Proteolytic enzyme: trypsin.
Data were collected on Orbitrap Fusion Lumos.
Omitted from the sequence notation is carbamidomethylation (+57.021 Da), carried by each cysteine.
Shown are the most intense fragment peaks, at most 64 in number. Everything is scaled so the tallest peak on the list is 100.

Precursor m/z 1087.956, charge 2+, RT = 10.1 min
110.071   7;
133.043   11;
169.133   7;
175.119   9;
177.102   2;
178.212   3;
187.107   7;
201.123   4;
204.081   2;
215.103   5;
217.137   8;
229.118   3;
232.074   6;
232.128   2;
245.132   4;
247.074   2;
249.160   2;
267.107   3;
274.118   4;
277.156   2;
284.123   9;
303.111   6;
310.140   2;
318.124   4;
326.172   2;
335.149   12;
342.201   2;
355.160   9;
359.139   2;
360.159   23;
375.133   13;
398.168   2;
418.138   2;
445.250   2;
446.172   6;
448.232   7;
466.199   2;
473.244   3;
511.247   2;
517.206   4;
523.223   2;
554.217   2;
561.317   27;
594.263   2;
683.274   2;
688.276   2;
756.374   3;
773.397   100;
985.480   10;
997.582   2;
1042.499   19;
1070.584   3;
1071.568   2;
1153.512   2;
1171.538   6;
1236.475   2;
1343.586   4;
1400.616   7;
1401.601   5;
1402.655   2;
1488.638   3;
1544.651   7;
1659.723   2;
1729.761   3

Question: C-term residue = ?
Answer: R, arginine.

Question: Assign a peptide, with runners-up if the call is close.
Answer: DVCAANGSGGDEGPDPDLICR [0.99]

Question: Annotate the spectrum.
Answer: 133.043 is imm(C(cam)), 175.119 is y1, 187.107 is a2, 201.123 is internal-DL-28, 204.081 is internal-CA-28, 215.103 is b2, 229.118 is internal-DL, 232.074 is internal-CA, 284.123 is internal-EGP, 303.111 is internal-CAA, 310.140 is internal-PDP, 318.124 is y2-17, 326.172 is internal-PDL, 335.149 is y2, 342.201 is internal-DLI, 375.133 is b3, 446.172 is b4, 448.232 is y3, 517.206 is b5, 561.317 is y4, 688.276 is b7, 756.374 is y6-17, 773.397 is y6, 985.480 is y8, 1042.499 is y9, 1171.538 is y10, 1343.586 is y12, 1400.616 is y13, 1544.651 is y15, 1729.761 is y17